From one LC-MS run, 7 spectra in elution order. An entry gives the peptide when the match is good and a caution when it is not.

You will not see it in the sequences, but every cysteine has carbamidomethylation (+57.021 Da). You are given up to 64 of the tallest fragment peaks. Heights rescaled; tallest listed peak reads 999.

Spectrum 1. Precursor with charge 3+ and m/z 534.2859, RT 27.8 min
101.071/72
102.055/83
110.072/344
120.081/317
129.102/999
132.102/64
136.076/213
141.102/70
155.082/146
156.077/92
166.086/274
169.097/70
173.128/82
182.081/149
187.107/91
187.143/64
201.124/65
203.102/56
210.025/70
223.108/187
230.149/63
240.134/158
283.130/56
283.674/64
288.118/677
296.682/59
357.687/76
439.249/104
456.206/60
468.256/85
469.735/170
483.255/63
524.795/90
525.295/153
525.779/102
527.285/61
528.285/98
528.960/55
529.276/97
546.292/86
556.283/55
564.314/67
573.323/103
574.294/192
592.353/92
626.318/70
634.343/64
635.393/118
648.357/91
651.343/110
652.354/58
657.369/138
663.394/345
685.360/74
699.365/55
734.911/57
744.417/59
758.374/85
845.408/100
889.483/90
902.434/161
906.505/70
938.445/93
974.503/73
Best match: LRAPPGAPEKQPAPGD, probability 0.90
Identified fragments:
* 101.071 = imm Q
* 102.055 = imm E
* 288.118 = y3
* 296.682 = b6++
* 456.206 = y5
* 469.735 = y9++
* 483.255 = int(PEKQ)
* 528.285 = prec-H2O+++
* 564.314 = b11-H2O++
* 573.323 = b11++
* 592.353 = b6
* 635.393 = a7
* 648.357 = b13-H2O++
* 651.343 = int(PEKQPA)
* 657.369 = b13++
* 663.394 = b7
* 889.483 = b9
* 938.445 = y9

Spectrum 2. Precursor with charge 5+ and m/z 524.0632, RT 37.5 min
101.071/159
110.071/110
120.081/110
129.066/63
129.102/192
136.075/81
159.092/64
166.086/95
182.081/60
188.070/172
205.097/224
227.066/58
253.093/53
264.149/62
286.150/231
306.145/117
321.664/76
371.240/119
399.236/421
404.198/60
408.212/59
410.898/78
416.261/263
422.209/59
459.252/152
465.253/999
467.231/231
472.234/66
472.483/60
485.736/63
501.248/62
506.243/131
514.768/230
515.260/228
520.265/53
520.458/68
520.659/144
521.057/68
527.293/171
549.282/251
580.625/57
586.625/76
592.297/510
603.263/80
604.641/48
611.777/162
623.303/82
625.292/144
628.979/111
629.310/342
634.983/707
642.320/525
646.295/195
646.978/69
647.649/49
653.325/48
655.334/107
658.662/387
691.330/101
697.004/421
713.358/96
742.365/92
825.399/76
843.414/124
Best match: RELQDAQEHDARGRSIAIARCY via the M+1 peak, probability 0.90
Identified fragments:
* 101.071 = imm Q
* 110.071 = imm H
* 136.075 = imm Y
* 182.081 = y1
* 253.093 = int(HD)
* 264.149 = b4++
* 286.150 = b2
* 321.664 = b5++
* 371.240 = a3
* 399.236 = b3
* 465.253 = y12+++
* 485.736 = b8++
* 520.265 = prec-H2O^5
* 520.458 = prec-NH3^5
* 520.659 = prec-NH3^5 isotope
* 527.293 = b4
* 549.282 = y14+++
* 592.297 = y15+++
* 603.263 = b10-NH3++
* 611.777 = b10++
* 625.292 = b5-NH3
* 634.983 = y16+++
* 642.320 = b5
* 658.662 = y17+++
* 697.004 = y18+++
* 713.358 = b6

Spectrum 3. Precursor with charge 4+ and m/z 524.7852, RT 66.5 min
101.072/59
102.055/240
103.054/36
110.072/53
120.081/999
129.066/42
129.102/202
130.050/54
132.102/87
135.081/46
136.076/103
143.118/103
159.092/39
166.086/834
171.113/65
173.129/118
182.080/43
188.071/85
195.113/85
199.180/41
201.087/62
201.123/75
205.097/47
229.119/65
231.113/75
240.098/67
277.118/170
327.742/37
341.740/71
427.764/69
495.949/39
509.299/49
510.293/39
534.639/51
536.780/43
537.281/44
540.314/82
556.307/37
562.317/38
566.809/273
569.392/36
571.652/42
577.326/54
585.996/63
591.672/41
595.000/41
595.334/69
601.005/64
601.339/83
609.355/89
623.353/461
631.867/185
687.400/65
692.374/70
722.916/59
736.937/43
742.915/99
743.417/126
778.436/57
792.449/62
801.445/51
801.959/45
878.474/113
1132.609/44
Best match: RGKKVLGDYDIKVEQAEF via the M+1 peak, probability 0.99
Identified fragments:
* 101.072 = imm Q
* 102.055 = imm E
* 120.081 = imm F
* 136.076 = imm Y
* 143.118 = int(LG-CO)
* 166.086 = y1
* 171.113 = int(LG)
* 201.087 = int(AE)
* 201.123 = int(DI-CO)
* 229.119 = int(DI)
* 277.118 = y2-H2O
* 341.740 = b6++
* 427.764 = b8++
* 509.299 = b9++
* 534.639 = b14+++
* 566.809 = b10++
* 569.392 = b5
* 577.326 = b15+++
* 601.005 = b16+++
* 601.339 = b16+++ isotope
* 623.353 = b11++
* 687.400 = b12++
* 736.937 = b13++
* 792.449 = b14-H2O++
* 1132.609 = b10

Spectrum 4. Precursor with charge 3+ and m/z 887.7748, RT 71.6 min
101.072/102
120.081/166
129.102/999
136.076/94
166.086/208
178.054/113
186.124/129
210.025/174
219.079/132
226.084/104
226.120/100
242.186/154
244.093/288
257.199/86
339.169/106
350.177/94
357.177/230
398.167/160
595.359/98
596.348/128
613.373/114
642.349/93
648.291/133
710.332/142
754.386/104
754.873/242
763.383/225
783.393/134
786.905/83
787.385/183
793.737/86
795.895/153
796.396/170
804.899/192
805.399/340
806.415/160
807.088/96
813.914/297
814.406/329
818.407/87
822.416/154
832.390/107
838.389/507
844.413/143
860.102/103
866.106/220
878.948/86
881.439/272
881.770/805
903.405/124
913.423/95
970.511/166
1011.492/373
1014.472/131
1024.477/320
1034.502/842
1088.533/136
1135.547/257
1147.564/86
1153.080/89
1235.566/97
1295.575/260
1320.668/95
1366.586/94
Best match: QDIKKPAEDEWGKTPDAMKAAM(+15.99)AL via the M+1 peak, probability 0.75 or QDIKKPAEDEWGKTPDAM(+15.99)KAAMAL via the M+1 peak, probability 0.15
Identified fragments under the best match:
* 101.072 = a1
* 186.124 = int(GK)
* 219.079 = int(AM(+15.99))
* 226.084 = b2-H2O
* 242.186 = int(IK)
* 244.093 = b2
* 257.199 = int(KK)
* 339.169 = b3-H2O
* 350.177 = y3
* 357.177 = b3
* 595.359 = b5-H2O
* 596.348 = b5-NH3
* 613.373 = b5
* 754.386 = b13-H2O++
* 754.873 = b13-NH3++
* 763.383 = b13++
* 804.899 = b14-H2O++
* 805.399 = y8-NH3
* 806.415 = y22+++
* 813.914 = b14++
* 818.407 = y15++
* 822.416 = y8
* 866.106 = prec-CH4SO+++
* 881.439 = prec-H2O+++
* 881.770 = prec-NH3+++
* 1024.477 = y19++
* 1034.502 = y10
* 1088.533 = y20++
* 1135.547 = y11
* 1147.564 = b21-NH3++
* 1320.668 = y13

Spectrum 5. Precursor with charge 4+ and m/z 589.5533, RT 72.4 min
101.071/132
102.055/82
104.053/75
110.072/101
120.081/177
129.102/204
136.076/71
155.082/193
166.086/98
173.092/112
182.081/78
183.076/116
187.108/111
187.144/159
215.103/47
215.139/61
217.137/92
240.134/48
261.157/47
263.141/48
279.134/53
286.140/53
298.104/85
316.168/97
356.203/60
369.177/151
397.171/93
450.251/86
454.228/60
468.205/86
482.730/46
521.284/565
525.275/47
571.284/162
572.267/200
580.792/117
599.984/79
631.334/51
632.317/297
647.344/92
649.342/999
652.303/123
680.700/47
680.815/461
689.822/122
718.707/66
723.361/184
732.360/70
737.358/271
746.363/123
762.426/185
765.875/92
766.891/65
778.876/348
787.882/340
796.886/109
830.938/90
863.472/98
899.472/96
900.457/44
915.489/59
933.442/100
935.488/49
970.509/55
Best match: EADVAAHQDRIDGITIQARQF via the M+1 peak, probability 0.99
Identified fragments:
* 101.071 = imm Q
* 102.055 = a1
* 110.072 = imm H
* 120.081 = imm F
* 166.086 = y1
* 173.092 = a2
* 183.076 = b2-H2O
* 187.108 = int(DV-CO)
* 187.144 = int(IT-CO)
* 215.103 = int(DV)
* 215.139 = int(IT)
* 286.140 = int(ADV)
* 298.104 = b3-H2O
* 356.203 = int(QAR)
* 397.171 = b4-H2O
* 450.251 = y3
* 468.205 = b5-H2O
* 521.284 = y4
* 599.984 = y15+++
* 632.317 = y5-NH3
* 647.344 = y17+++
* 649.342 = y5
* 652.303 = b12-H2O++
* 680.815 = b13-H2O++
* 689.822 = b13++
* 718.707 = y19+++
* 737.358 = b14-H2O++
* 746.363 = b14++
* 762.426 = y6
* 787.882 = b15-H2O++
* 796.886 = b15++
* 830.938 = y14++
* 863.472 = y7
* 899.472 = y15++
* 970.509 = y17++

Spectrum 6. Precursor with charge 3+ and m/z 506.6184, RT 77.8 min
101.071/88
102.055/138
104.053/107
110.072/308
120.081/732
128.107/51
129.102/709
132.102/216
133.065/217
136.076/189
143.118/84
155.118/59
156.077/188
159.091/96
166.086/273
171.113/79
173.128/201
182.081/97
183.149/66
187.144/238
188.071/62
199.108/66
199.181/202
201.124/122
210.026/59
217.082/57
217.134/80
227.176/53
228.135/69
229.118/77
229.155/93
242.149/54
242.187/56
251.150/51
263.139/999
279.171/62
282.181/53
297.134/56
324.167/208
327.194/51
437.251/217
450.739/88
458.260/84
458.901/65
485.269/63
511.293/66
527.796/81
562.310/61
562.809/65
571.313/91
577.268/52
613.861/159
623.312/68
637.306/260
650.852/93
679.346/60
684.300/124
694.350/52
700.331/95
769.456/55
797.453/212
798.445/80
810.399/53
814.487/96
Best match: KLQDQALKESIPF via the M+1 peak, probability 0.99
Identified fragments:
* 101.071 = imm Q
* 102.055 = imm E
* 120.081 = imm F
* 166.086 = y1
* 242.187 = b2
* 263.139 = y2
* 458.260 = int(LKES)
* 485.269 = b4
* 527.796 = b9++
* 562.310 = b10-H2O++
* 562.809 = b10-NH3++
* 571.313 = b10++
* 769.456 = a7
* 797.453 = b7

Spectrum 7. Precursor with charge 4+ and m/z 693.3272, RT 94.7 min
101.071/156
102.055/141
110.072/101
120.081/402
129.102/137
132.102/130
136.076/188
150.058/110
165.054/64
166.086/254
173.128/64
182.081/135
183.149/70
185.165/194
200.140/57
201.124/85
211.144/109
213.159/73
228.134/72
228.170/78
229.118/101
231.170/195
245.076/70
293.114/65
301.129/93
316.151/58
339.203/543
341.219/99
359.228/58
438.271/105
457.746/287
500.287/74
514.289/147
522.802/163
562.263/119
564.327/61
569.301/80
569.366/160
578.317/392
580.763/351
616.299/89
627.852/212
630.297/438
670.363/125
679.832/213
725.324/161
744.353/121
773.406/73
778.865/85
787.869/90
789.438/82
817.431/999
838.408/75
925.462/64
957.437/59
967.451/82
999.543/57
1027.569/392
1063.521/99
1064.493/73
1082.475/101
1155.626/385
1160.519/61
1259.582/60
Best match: LKRDDSNESDVVESLDEIYHTGTF via the M+1 peak, probability 0.90
Identified fragments:
* 102.055 = imm E
* 110.072 = imm H
* 120.081 = imm F
* 136.076 = imm Y
* 166.086 = y1
* 316.151 = int(VES)
* 562.263 = y5
* 580.763 = b10++
* 630.297 = b11++
* 679.832 = b12++
* 725.324 = y6
* 744.353 = b13++
* 778.865 = b14-H2O++
* 787.869 = b14++
* 838.408 = y7
* 957.437 = b17-H2O++
* 967.451 = y8
* 1082.475 = y9
* 1160.519 = b10
* 1259.582 = b11

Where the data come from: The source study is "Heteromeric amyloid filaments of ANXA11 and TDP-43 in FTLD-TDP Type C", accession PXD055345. The sample was taken from Homo sapiens. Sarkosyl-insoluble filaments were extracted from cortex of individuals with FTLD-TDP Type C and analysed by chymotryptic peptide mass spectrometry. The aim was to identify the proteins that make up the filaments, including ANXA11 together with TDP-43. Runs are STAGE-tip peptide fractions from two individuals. Sample details: material: prefrontal cortex, sarkosyl-insoluble filament extract; clinical group: FTLD-TDP type C; extract: sarkosyl-insoluble, chymotrypsin digest; fraction: 3. Proteins were cut into peptides with chymotrypsin. Instrument: Q Exactive Plus; fragmentation: HCD.